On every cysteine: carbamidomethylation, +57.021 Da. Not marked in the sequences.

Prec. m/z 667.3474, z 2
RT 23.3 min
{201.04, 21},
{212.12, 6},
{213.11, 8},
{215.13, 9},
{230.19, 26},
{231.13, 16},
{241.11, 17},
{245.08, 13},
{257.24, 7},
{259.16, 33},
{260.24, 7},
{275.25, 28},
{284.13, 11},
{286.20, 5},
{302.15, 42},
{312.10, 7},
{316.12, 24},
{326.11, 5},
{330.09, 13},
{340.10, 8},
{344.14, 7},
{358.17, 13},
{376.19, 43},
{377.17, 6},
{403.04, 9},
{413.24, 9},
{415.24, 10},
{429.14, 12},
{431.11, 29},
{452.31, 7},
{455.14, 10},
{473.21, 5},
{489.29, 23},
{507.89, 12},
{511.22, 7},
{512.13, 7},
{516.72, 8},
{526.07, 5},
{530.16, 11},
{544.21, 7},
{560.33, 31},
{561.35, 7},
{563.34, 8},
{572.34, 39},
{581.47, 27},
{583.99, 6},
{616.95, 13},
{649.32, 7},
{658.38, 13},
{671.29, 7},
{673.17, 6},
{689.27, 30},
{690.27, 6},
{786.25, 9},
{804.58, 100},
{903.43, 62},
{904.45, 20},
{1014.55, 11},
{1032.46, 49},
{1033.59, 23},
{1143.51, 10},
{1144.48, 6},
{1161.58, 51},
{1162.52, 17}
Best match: TAEEVDEALTKK (0.99)
Modified residues: none
Precursor error: +2.2 ppm
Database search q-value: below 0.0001
Protein: Bacilliredoxin BrxB (brxB, P54534)
Location: 30-41
Species: Bacillus subtilis
Neutral mass: 1332.680 Da
Residues whose order the peaks leave open: none
Fragment assignments:
* 257.24 = y2-H2O
* 275.25 = y2
* 284.13 = b3-H2O
* 302.15 = b3
* 358.17 = y3-H2O
* 376.19 = y3
* 377.17 = y3 M+1
* 403.04 = a4 or y7++
* 413.24 = b4-H2O
* 431.11 = b4
* 452.31 = y8++
* 489.29 = y4
* 507.89 = y9-H2O++
* 516.72 = y9++
* 530.16 = b5
* 560.33 = y5
* 561.35 = y5 M+1
* 572.34 = y10-H2O++
* 581.47 = y10++
* 616.95 = y11++
* 658.38 = precursor-H2O++
* 671.29 = y6-H2O
* 689.27 = y6
* 690.27 = y6 M+1
* 804.58 = y7
* 903.43 = y8
* 904.45 = y8 M+1
* 1014.55 = y9-H2O
* 1032.46 = y9
* 1033.59 = y9 M+1
* 1143.51 = y10-H2O
* 1161.58 = y10
* 1162.52 = y10 M+1

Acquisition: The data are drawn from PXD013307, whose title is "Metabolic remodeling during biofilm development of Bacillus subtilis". This one is from Bacillus subtilis subsp. subtilis NCIB 3610 = ATCC 6051 = DSM 10. Sample details: strain: NCIB 3610; material: pellicle biofilm cells; time: 32 h. Enzyme: trypsin. Acquired with HCD fragmentation. Fragment masses are of low resolution, good to about 0.5 m/z.